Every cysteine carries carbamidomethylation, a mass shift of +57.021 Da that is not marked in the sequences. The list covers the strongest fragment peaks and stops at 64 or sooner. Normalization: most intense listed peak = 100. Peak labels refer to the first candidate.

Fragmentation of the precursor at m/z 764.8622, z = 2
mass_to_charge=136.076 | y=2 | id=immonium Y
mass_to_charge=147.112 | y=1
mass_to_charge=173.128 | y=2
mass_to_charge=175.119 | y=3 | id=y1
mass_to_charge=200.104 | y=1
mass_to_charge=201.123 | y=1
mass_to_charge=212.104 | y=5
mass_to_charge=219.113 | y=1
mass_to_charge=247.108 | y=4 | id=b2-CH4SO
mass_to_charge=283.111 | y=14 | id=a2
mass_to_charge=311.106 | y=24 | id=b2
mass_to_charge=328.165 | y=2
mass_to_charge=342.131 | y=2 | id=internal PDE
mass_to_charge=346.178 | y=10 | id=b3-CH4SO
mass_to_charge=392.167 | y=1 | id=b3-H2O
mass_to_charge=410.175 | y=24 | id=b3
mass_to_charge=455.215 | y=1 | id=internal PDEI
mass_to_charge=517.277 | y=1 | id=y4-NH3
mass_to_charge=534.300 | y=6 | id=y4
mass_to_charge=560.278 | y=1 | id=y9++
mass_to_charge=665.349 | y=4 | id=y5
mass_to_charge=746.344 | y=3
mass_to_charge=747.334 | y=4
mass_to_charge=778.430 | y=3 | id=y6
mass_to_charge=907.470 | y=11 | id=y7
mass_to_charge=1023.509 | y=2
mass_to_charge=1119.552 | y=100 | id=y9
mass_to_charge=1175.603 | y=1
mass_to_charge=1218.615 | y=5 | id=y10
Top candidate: M(ox)YVPDEIMPVYR
Confidence in the match: 99%
Also possible: -
Modified residues: oxidation on M1; Formula: C69H105N15O20S2; Calculated mass: 1527.7102 Da; Matched intensity: 90%; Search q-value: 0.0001; Protein: Pyridoxal kinase (LOC113499034, A0A7E5W3S8); Residues: 123-134; Species: Trichoplusia ni

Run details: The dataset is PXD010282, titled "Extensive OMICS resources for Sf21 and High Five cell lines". Species listed for the study: Spodoptera frugiperda and Trichoplusia ni. Conditions of this sample: strain: High Five; material: cells; extract: tryptic peptides, high pH reversed-phase prefractionated; method: MaxQuant Andromeda peak list, HCD FTMS. The peptides come from proteins digested with trypsin. Fragment m/z values are singly charged equivalents where a charge could be assigned, and as recorded otherwise.